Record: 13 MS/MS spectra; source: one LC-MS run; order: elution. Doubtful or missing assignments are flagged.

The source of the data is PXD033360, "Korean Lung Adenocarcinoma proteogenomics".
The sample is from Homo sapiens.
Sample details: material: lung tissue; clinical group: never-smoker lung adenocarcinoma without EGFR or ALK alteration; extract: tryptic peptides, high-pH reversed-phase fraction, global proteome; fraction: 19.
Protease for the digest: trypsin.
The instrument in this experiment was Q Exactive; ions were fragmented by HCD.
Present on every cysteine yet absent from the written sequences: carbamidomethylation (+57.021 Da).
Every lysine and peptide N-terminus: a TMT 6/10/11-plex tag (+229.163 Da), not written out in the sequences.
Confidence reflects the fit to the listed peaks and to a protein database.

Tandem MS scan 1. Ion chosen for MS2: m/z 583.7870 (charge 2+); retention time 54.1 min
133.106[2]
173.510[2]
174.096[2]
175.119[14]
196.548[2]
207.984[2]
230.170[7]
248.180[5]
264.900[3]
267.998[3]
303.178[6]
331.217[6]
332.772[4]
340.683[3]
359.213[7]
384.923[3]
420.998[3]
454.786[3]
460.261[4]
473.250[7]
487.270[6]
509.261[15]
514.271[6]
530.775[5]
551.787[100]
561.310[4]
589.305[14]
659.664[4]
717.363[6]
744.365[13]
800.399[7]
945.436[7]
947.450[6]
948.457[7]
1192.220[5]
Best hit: ETEQM[Oxidation]QR
Probability correct: 85%
Explained peaks:
m/z 551.79: prec-CH4SO++
m/z 175.12: y1
m/z 589.31: b3
m/z 744.37: y6-CH4SO
m/z 359.21: b1
m/z 230.17: cleaved tag
m/z 800.40: b5-CH4SO
m/z 331.22: a1
m/z 303.18: y2
m/z 514.27: y4-CH4SO
m/z 717.36: b4
m/z 561.31: a3
m/z 460.26: b2

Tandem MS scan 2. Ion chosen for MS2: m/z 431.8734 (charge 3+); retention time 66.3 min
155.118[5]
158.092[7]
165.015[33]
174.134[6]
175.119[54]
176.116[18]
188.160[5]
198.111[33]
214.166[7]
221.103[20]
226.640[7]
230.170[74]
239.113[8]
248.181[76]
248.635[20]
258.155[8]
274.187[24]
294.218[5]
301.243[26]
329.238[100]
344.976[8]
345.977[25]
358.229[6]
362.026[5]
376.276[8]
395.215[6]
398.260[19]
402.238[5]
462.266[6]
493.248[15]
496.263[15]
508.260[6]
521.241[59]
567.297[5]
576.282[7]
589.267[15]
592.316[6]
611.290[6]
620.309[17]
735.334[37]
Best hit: unassigned

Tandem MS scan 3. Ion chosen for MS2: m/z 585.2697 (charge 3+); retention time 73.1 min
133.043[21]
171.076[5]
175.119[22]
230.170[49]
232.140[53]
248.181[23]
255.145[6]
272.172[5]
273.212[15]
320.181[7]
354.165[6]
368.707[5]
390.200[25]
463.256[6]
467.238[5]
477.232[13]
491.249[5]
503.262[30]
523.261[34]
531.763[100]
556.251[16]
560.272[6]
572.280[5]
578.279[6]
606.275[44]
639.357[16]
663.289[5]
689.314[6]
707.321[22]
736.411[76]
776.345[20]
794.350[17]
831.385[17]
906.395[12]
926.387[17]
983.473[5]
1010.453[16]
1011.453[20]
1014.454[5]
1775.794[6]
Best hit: CSETSCPVM[Oxidation]AGGPR
Probability correct: 90%
Explained peaks:
m/z 736.41: y8-CH4SO
m/z 230.17: cleaved tag
m/z 606.28: b3
m/z 390.20: b1
m/z 175.12: y1
m/z 707.32: b4
m/z 133.04: imm(C(cam))
m/z 776.35: b5-H2O
m/z 794.35: b5
m/z 639.36: y7-CH4SO
m/z 477.23: b2
m/z 689.31: b4-H2O
m/z 578.28: a3
m/z 255.15: y2-NH3
m/z 272.17: y2
m/z 983.47: y10-CH4SO

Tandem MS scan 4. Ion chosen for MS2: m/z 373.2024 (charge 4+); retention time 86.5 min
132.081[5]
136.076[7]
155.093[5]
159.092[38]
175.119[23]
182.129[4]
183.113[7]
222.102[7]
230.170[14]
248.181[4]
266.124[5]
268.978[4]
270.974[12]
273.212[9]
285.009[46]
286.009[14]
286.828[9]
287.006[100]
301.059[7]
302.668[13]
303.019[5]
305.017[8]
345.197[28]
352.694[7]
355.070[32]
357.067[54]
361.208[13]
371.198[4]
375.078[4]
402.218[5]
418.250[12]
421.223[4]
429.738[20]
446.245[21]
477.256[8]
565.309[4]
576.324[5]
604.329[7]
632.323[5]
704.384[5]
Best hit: DTWHQVYRR
Probability correct: 80%
Explained peaks:
m/z 159.09: imm(W)
m/z 345.20: b1
m/z 175.12: y1
m/z 446.25: b2
m/z 429.74: y6++
m/z 230.17: cleaved tag
m/z 361.21: y5++
m/z 418.25: a2
m/z 286.83: y6+++
m/z 477.26: y3-NH3
m/z 136.08: imm(Y)
m/z 352.69: y5-NH3++
m/z 604.33: a3
m/z 632.32: b3
m/z 576.32: y4-NH3
m/z 704.38: y5-NH3
m/z 421.22: y6-NH3++

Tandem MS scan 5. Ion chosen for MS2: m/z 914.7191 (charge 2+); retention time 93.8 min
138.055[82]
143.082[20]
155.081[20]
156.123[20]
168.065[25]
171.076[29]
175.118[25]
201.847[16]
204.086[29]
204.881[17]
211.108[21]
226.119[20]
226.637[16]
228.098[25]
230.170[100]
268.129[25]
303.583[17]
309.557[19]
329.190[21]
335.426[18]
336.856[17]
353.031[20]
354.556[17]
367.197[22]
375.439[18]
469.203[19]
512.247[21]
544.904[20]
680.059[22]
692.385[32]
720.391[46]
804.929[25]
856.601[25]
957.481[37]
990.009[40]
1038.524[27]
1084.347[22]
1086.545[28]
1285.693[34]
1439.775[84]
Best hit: unknown

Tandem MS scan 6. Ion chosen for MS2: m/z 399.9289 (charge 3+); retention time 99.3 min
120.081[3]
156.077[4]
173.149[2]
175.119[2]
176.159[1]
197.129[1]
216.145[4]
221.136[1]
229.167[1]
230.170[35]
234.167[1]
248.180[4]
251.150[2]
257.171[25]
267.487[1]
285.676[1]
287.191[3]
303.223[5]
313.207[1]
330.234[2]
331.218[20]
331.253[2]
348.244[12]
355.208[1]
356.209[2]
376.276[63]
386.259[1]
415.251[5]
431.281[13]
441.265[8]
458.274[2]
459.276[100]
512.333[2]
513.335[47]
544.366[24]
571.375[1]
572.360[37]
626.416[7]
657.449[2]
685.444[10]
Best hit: SAALLHK
Probability correct: 55%
Explained peaks:
m/z 459.28: b3
m/z 376.28: y1
m/z 513.34: y2
m/z 572.36: b4
m/z 230.17: cleaved tag
m/z 257.17: y2++
m/z 544.37: a4
m/z 431.28: a3
m/z 685.44: b5
m/z 441.27: b3-H2O
m/z 626.42: y3
m/z 251.15: int(LH)
m/z 657.45: a5

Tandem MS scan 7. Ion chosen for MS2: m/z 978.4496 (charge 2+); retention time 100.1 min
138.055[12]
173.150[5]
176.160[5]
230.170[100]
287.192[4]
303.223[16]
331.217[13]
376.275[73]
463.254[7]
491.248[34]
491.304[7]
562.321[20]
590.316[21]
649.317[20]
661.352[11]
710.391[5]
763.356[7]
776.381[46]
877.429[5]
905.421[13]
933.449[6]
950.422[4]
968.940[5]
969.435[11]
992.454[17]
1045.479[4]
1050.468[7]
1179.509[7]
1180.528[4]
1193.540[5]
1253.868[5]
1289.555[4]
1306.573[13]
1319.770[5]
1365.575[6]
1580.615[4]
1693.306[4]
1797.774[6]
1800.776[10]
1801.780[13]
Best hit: unassigned

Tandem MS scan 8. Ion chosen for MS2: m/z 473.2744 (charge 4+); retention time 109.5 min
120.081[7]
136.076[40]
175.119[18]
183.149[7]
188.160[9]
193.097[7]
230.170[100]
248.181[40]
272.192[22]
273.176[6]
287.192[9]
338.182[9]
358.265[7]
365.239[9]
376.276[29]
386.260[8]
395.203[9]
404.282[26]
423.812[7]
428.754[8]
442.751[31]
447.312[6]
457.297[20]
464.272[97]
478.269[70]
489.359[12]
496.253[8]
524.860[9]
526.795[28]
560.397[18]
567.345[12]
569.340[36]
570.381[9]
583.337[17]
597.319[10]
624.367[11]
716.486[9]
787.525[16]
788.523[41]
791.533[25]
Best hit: unknown

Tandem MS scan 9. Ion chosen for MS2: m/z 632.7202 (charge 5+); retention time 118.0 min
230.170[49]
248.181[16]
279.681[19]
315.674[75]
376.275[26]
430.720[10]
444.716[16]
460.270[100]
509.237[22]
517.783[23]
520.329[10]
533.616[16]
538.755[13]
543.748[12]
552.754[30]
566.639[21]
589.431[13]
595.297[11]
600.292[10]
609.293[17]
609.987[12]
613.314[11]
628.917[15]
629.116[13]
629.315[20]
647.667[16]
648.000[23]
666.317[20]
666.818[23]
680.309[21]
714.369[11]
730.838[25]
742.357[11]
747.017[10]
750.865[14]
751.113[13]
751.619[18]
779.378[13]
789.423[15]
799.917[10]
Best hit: none found

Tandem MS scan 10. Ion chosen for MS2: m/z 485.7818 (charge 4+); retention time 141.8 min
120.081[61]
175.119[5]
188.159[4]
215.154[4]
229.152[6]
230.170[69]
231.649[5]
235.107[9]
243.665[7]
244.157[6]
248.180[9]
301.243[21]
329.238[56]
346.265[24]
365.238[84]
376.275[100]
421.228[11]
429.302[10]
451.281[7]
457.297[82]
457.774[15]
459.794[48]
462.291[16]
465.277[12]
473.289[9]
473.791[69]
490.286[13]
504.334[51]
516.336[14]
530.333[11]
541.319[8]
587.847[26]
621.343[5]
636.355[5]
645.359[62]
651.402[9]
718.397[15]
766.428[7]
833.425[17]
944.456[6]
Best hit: not identified

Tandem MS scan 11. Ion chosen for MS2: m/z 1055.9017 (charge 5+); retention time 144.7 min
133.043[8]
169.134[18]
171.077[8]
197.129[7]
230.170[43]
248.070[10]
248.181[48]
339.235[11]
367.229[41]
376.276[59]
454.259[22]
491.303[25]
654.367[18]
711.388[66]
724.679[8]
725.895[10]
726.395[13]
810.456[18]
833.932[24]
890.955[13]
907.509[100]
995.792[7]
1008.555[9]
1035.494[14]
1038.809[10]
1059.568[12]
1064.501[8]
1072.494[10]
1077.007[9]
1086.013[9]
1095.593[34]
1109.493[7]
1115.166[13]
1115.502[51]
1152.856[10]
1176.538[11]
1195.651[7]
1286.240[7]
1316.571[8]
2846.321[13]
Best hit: not identified

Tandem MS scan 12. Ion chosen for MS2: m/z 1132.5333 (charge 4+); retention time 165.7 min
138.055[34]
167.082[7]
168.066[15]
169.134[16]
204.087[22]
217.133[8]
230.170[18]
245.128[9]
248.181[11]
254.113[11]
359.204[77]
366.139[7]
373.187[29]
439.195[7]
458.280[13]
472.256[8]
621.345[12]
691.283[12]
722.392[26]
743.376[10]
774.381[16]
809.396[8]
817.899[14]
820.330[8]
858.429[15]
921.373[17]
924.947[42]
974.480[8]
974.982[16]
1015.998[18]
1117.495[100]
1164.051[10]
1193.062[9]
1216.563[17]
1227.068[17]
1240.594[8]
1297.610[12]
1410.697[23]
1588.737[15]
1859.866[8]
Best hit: no confident match

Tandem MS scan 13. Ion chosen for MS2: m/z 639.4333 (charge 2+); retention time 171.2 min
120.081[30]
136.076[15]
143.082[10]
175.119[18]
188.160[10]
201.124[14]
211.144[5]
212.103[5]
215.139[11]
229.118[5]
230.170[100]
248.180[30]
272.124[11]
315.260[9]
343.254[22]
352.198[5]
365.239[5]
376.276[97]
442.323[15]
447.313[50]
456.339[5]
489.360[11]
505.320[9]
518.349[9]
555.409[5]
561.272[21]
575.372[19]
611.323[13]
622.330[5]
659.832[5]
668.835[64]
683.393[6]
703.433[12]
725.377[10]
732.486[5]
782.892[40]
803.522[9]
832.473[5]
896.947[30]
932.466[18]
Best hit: LVLFSLK
Probability correct: 30%
Explained peaks:
m/z 230.17: cleaved tag
m/z 376.28: y1
m/z 120.08: imm(F)
m/z 343.25: b1
m/z 442.32: b2
m/z 489.36: y2
m/z 315.26: a1
m/z 555.41: b3